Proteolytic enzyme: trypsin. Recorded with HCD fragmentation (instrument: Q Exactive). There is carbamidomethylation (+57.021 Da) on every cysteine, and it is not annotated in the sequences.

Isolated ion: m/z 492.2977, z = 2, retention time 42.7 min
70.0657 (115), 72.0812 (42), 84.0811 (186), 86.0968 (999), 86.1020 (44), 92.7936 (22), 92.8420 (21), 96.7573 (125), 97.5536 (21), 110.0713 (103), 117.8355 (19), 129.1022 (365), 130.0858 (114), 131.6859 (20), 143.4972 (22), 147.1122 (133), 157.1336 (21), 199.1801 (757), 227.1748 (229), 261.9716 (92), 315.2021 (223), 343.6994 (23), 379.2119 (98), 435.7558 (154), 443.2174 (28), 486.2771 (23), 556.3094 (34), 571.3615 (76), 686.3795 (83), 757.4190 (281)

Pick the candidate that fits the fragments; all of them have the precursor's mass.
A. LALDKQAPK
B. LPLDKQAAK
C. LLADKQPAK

Best fit: C
Matched b and y ions by option: 6 for A, 2 for B and 9 for C.

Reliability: very strong
Fragment ions: imm(L/I) = 86.0968, a2 = 199.1801, y1-H2O = 129.1022, y7 = 757.4190, b2 = 227.1748, y3 = 315.2021, imm(K-NH3) = 84.0811, y8++ = 435.7558, y1 = 147.1122, imm(P) = 70.0657, y1-NH3 = 130.0858, y7++ = 379.2119, y6 = 686.3795, y5 = 571.3615, y6++ = 343.6994